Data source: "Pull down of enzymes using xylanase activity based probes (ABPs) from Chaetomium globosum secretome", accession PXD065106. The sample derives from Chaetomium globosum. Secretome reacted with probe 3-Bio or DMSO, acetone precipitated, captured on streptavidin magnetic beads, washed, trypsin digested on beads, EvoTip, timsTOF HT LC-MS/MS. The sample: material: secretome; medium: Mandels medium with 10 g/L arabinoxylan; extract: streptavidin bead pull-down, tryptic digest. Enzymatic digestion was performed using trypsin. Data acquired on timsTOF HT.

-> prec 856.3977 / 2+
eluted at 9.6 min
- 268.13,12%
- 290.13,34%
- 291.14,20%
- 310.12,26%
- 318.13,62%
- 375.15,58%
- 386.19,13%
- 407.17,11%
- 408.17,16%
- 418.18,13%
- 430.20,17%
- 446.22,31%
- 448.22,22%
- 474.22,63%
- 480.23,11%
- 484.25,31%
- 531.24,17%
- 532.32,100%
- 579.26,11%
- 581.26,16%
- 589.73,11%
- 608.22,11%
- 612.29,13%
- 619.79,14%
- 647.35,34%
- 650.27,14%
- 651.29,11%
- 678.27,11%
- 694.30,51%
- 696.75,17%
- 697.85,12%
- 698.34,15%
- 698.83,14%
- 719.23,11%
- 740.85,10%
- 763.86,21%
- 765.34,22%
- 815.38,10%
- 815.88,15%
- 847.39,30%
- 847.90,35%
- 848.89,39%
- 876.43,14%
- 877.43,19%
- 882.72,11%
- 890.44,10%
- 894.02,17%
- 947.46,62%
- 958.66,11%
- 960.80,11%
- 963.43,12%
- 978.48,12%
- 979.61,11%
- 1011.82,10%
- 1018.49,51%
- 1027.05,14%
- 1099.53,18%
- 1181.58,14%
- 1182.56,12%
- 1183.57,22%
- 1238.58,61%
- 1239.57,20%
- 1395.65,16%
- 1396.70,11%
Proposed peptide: WMGVGYAANDDPFIR
Est. probability: 99%
Elemental formula: C78H110N20O22S
Theoretical neutral mass: 1710.7824 Da
Precursor mass error: -0.9 ppm
Intensity explained: 55%
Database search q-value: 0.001
From protein: 1,3-beta-glucanosyltransferase (CHGG_07409, Q2GX95)
Protein positions: 192-206
Residues the ladder does not order: W1-M2, N9-D10, P12-R15
Fragment matches:
290.13,a2+
318.13,b2+
375.15,b3+
430.20,y7-NH3++
446.22,a4+
474.22,b4+
531.24,b5+
532.32,y4+
619.79,y11++
647.35,y5+
694.30,b6+
697.85,y13++
698.34,y13++ isotope
765.34,b7+
847.39,parent-H2O++
847.90,parent-NH3++
876.43,y7+
947.46,y8+
1018.49,y9+
1181.58,y10+
1238.58,y11+